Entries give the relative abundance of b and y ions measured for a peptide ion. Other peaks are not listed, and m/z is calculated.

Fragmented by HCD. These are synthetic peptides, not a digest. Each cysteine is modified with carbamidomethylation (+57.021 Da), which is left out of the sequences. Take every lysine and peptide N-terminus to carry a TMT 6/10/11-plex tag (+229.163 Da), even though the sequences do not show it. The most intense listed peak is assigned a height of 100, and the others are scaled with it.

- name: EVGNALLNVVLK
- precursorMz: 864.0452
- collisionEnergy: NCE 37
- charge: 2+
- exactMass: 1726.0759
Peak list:
359.213(96) <b1>
376.276(100) <y1>
458.281(44) <b2>
489.360(82) <y2>
515.303(22) <b3>
588.428(59) <y3>
629.346(50) <b4>
687.497(24) <y4>
700.383(79) <b5>
801.540(39) <y5>
813.467(75) <b6>
914.624(32) <y6>
926.551(40) <b7>
1027.708(15) <y7>
1040.594(46) <b8>
1098.745(8) <y8>
1139.662(30) <b9>
1212.788(5) <y9>
1238.731(21) <b10>
1269.809(14) <y10>
1351.815(9) <b11>
1368.878(9) <y11>

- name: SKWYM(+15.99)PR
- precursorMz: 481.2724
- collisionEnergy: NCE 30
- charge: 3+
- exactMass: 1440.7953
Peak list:
175.119(25) <y1>
272.172(13) <y2>
317.202(7) <b1>
337.734(17) <b2++>
430.773(40) <b3++>
512.305(100) <b4++>
563.307(7) <y6++>
582.270(4) <y4>
585.823(92) <b5++>
634.349(13) <b6++>
768.350(5) <y5>
1023.603(2) <b4>

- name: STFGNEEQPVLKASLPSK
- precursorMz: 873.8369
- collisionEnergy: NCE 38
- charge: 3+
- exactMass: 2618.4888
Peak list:
317.202(18) <b1>
376.276(20) <y1>
418.250(16) <b2>
463.308(6) <y2>
560.361(100) <y3>
565.318(14) <b3>
594.889(14) <y7++>
622.340(8) <b4>
651.431(14) <y8++>
673.445(13) <y4>
700.966(1) <y9++>
736.383(11) <b5>
749.492(27) <y10++>
760.477(19) <y5>
813.521(6) <y11++>
831.514(23) <y6>
865.425(13) <b6>
878.043(4) <y12++>
894.998(19) <b12++>
930.517(11) <b13++>
942.564(2) <y13++>
974.033(13) <b14++>
994.468(15) <b7>
999.585(1) <y14++>
1028.096(3) <y15++>
1030.575(7) <b15++>
1101.630(3) <y16++>
1122.526(21) <b8>
1152.154(2) <y17++>
1188.772(6) <y7>
1219.579(1) <b9>
1301.856(3) <y8>
1318.648(4) <b10>
1431.732(2) <b11>
1497.977(2) <y10>

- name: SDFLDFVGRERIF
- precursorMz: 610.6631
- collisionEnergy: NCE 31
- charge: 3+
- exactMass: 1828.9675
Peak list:
166.086(5) <y1>
279.170(1) <y2>
317.202(1) <b1>
432.229(12) <b2>
435.271(4) <y3>
438.756(6) <y7++>
512.290(100) <y8++>
564.314(3) <y4>
569.804(1) <y9++>
579.298(10) <b3>
692.382(4) <b4>
698.359(5) <b10++>
699.880(15) <y11++>
757.394(2) <y12++>
776.409(2) <b11++>
807.409(56) <b5>
954.477(4) <b6>

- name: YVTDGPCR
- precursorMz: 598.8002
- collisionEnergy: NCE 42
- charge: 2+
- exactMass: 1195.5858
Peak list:
175.119(20) <y1>
335.150(1) <y2>
393.234(25) <b1>
432.202(3) <y3>
489.224(100) <y4>
492.302(14) <b2>
593.350(6) <b3>
604.251(2) <y5>
705.298(3) <y6>
708.377(28) <b4>
765.398(15) <b5>
804.367(4) <y7>

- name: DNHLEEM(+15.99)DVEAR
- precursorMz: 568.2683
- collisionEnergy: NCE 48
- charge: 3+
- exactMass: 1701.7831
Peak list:
175.119(29) <y1>
246.156(29) <y2>
298.653(30) <b3++>
345.197(39) <b1>
355.195(6) <b4++>
375.199(9) <y3>
419.716(8) <b5++>
459.240(100) <b2>
474.267(30) <y4>
484.238(4) <b6++>
589.294(9) <y5>
596.299(43) <b3>
709.383(2) <b4>
838.426(1) <b5>

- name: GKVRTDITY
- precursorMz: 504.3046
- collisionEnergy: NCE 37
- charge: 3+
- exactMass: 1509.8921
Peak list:
182.081(38) <y1>
283.129(21) <y2>
322.728(8) <b2++>
372.263(10) <b3++>
500.837(5) <b5++>
558.351(100) <b6++>
614.893(10) <b7++>
665.416(8) <b8++>

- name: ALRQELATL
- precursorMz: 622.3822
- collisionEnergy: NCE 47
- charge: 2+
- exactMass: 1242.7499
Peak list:
132.102(26) <y1>
233.150(37) <y2>
301.207(58) <b1>
349.729(17) <b4++>
414.250(100) <b5++>
414.291(30) <b2>
470.793(25) <b6++>
506.311(14) <b7++>
556.835(4) <b8++>
570.393(33) <b3>
698.451(3) <b4>
827.494(21) <b5>
830.473(5) <y7>
940.578(5) <b6>
943.557(3) <y8>
1011.615(2) <b7>

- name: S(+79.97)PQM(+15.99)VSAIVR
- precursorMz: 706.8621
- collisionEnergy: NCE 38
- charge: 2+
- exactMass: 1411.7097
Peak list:
175.119(71) <y1>
274.187(10) <y2>
387.271(6) <y3>
397.169(100) <b1>
458.309(11) <y4>
508.781(3) <y9++>
545.341(17) <y5>
622.280(10) <b3>
644.409(16) <y6>
769.315(4) <b4>
791.444(3) <y7>
919.503(2) <y8>
1016.556(14) <y9>
1026.453(1) <b7>

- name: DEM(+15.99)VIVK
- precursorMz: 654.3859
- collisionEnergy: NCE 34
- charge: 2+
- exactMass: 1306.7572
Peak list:
345.197(83) <b1>
376.276(100) <y1>
474.240(56) <b2>
475.344(65) <y2>
588.428(54) <y3>
621.275(18) <b3>
687.497(24) <y4>
720.344(19) <b4>
833.428(17) <b5>
932.496(15) <b6>
963.575(9) <y6>

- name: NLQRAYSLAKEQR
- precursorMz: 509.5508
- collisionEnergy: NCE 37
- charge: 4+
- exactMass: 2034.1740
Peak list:
175.119(25) <y1>
303.178(67) <y2>
344.213(17) <b1>
371.232(17) <b4++>
430.761(8) <y5++>
457.297(17) <b2>
487.303(17) <y6++>
530.819(33) <y7++>
531.798(17) <b7++>
535.328(25) <b10+++>
578.342(100) <b11+++>
588.340(8) <b8++>
612.351(25) <y8++>
621.028(25) <b12+++>
647.869(25) <y9++>